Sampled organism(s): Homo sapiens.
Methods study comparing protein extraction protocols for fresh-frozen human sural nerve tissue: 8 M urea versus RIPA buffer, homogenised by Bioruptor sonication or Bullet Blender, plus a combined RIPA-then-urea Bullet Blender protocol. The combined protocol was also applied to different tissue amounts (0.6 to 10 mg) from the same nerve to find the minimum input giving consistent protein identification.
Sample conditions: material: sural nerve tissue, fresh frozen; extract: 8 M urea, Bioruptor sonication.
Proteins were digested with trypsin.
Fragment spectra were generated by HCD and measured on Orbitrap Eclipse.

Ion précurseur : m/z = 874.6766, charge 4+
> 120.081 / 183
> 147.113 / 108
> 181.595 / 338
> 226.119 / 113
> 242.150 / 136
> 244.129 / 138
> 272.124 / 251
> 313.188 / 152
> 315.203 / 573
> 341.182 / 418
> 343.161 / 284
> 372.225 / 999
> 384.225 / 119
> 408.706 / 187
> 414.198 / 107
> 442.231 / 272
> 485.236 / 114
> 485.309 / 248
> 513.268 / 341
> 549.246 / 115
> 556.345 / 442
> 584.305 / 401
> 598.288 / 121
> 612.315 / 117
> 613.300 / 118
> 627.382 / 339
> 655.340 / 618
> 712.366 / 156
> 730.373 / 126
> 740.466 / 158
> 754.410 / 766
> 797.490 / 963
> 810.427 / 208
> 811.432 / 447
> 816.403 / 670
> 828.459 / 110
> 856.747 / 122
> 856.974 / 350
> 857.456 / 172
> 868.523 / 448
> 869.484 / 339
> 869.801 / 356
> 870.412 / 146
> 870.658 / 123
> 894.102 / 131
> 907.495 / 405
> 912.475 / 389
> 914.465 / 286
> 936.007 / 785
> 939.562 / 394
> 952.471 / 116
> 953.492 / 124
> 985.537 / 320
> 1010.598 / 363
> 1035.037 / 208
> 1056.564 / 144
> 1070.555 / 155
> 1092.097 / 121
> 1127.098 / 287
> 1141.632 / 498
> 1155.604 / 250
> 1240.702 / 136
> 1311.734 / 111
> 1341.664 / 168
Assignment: PGGEGFRPNPITVILEDIDEC[+57.0215]QELPGLC[+57.0215]QGGK (prob. 60%)
Precursor neutral mass: 3494.677 Da
Fragment annotation: 816.403: y8 | 408.706: y8 2+ | 120.081: imm(F) | 244.129: y3-NH3 | 612.315: b12 2+ | 549.246: y5 | 147.113: y1